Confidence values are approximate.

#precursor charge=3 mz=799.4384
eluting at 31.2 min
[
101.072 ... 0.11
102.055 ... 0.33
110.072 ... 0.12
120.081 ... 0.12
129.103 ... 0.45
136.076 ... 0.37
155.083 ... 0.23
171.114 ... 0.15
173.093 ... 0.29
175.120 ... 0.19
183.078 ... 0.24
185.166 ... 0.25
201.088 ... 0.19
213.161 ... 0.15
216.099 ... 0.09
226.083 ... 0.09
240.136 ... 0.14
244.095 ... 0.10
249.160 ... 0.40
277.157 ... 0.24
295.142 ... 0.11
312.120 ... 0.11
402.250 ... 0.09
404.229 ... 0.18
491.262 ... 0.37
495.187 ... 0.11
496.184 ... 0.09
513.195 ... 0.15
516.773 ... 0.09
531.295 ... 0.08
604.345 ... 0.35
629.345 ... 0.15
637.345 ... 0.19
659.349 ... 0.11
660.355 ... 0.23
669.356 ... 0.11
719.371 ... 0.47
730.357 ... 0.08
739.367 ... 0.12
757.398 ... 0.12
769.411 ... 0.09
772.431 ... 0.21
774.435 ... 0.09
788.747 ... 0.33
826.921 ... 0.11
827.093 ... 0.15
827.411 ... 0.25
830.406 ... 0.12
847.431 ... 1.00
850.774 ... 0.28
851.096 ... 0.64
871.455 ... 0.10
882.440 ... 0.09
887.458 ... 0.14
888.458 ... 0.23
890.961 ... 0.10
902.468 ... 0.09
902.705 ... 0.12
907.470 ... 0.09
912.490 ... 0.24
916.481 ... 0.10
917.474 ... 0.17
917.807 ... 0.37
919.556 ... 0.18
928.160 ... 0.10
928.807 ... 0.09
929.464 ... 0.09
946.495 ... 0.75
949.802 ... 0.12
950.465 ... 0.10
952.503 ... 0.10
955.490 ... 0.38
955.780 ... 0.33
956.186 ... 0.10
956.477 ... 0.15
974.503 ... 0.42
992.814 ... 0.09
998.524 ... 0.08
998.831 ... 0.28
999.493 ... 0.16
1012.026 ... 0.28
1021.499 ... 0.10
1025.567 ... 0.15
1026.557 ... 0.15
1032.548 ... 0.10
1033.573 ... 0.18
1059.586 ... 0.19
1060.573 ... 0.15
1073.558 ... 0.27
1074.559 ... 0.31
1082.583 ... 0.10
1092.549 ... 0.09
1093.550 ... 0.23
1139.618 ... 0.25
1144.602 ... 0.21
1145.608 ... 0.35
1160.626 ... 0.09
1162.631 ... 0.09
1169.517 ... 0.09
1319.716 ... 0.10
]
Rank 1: IYGSKTYVLGGPTLVQDISGATR
Probability correct: 99%
Modified residues: none; Backbone bonds with an ion: 14 of 22; From protein: Carboxypeptidase, regulatory domain protein (DEACI_0243, A0A8S0XUP0); Species: Acididesulfobacillus acetoxydans; Observed mass: 2395.293 Da; Stretches of unproven order: I1-Y2, G3-V8, G20-T22
Fragment ions: 101.072 (imm Q) | 136.076 (imm Y) | 175.120 (y1+) | 216.099 (int. SGA) | 249.160 (a2+) | 277.157 (b2+) | 404.229 (y4+) | 491.262 (y5+) | 531.295 (b5-H2O+) | 604.345 (y6+) | 629.345 (y12++) | 660.355 (b13-H2O++) | 669.356 (b13++) | 719.371 (y7+) | 830.406 (y8-NH3+) | 847.431 (y8+) | 888.458 (b17-NH3++) | 912.490 (b8+) | 929.464 (y9-NH3+) | 946.495 (y9+) | 1025.567 (b9+) | 1059.586 (y10+) | 1060.573 (y21++) | 1082.583 (b10+) | 1139.618 (b11+) | 1160.626 (y11+) | 1319.716 (b13-H2O+)
Apparently also in the isolation window: EAENSLADYRAQLSDQEKAVSDLQENLR (4+), giving 201.088 (b2+) | 402.250 (y3+) | 659.349 (y5+) | 772.431 (y6+) | 887.458 (y7+) | 1073.558 (y9+) | 1144.602 (y10+)

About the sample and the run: Sample organism: Acididesulfobacillus acetoxydans. Sample conditions: strain: DSM 29876; material: cells; medium: anoxic basal medium with glycerol and yeast extract; time: mid-exponential phase; treatment: nitrate as electron acceptor (20 mM nitrate). The proteins were cleaved with trypsin. Acquired on Orbitrap Exploris 480 with HCD.